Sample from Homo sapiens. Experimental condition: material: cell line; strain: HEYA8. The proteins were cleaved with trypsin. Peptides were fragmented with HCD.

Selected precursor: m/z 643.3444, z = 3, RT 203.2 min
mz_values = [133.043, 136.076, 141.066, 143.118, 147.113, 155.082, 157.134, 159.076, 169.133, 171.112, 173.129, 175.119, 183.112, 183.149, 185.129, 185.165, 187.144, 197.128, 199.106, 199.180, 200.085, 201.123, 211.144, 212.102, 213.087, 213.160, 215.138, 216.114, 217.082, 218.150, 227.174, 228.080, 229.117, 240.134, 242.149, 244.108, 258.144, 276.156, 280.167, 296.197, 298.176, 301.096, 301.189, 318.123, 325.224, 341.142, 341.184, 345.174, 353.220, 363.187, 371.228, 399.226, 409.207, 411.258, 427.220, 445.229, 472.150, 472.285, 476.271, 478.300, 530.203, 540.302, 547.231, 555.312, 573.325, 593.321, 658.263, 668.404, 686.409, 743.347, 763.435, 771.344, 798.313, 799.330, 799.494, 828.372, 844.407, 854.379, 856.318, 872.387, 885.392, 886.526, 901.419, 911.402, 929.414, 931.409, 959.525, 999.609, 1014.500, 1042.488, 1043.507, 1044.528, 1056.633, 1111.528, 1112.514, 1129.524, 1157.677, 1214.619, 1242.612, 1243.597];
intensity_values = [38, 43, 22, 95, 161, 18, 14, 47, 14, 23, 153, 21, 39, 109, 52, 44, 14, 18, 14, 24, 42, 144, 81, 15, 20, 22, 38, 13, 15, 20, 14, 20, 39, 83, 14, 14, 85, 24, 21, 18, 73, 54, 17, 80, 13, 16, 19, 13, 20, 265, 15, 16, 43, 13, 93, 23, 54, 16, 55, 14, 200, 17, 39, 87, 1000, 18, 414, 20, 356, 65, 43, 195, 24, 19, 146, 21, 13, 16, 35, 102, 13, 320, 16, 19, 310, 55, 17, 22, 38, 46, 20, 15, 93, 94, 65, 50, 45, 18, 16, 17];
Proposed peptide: C(cam)RPDQ(deam)LTGLSLLPLSEK
Probability: 0.80
Runners-up: C(cam)R(cit)PDQLTGLSLLPLSEK, 0.15
Protein match: Plectin (PLEC, Q15149); Location: 3336-3352; Organism: Homo sapiens
Fragment ions (best match): 133.043 = a(1), 143.118 = int. GL-CO, 147.113 = y(1), 159.076 = b(2)²⁺, 171.112 = int. GL, 173.129 = int. LS-CO, 183.112 = int. LS-H2O, 183.149 = int. LP-CO, 187.144 = int. LT-CO, 197.128 = int. LT-H2O, 199.180 = int. LL-CO, 201.123 = int. LS, 211.144 = int. LP, 213.087 = int. PD, 215.138 = int. LT, 217.082 = int. SE, 227.174 = int. LL, 258.144 = y(2)-H2O, 276.156 = y(2), 280.167 = int. PLS-H2O, 298.176 = int. PLS, 345.174 = y(3)-H2O, 363.187 = y(3), 371.228 = int. GLSL, 411.258 = int. SLLP, 427.220 = int. PLSE, 476.271 = y(4), 555.312 = y(5)-H2O, 573.325 = y(5), 658.263 = b(5), 668.404 = y(6)-H2O, 686.409 = y(6), 743.347 = a(6), 771.344 = b(6), 799.494 = y(7), 854.379 = b(7)-H2O, 872.387 = b(7), 886.526 = y(8), 901.419 = a(8), 911.402 = b(8)-H2O, 929.414 = b(8), 999.609 = y(9), 1014.500 = a(9), 1042.488 = b(9), 1056.633 = y(10), 1111.528 = b(10)-H2O, 1112.514 = b(10)-NH3, 1129.524 = b(10), 1157.677 = y(11), 1214.619 = a(11), 1242.612 = b(11)